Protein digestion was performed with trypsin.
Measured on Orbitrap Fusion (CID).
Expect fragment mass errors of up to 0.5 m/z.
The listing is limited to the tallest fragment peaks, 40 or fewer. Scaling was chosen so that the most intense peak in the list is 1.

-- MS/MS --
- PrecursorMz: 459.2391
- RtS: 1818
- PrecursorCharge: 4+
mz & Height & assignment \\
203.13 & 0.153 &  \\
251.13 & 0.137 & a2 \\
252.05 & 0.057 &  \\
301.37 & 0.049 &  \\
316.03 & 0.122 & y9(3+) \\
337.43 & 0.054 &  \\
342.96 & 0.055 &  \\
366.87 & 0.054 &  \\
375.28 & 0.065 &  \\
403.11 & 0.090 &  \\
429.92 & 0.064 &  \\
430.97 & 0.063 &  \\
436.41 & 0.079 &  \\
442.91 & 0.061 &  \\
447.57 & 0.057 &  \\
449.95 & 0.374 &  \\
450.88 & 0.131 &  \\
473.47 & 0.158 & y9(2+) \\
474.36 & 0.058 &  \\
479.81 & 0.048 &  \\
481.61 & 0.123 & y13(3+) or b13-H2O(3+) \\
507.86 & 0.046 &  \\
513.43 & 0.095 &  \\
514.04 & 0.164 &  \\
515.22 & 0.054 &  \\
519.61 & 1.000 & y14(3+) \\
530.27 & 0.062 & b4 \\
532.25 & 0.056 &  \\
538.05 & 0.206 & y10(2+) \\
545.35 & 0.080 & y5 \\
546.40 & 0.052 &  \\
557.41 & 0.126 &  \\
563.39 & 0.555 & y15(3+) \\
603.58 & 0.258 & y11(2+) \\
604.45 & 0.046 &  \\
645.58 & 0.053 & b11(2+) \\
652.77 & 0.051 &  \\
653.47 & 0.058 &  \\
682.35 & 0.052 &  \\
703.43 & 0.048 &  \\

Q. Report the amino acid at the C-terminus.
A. That is arginine (R).

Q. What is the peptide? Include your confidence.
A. FMNHVMESGKKAVAER
Match confidence: confident, 99%

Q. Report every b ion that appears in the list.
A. b4 and b11.

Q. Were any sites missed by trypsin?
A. It contains 2, located after K10 and K11.

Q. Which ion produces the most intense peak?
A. The ion y14(3+) gives the peak at m/z 519.61; it corresponds to the last 14 residues (NHVMESGKKAVAER), charge 3+.

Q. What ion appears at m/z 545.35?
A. That peak, m/z 545.35, is y5: the last 5 residues (AVAER), charge 1+.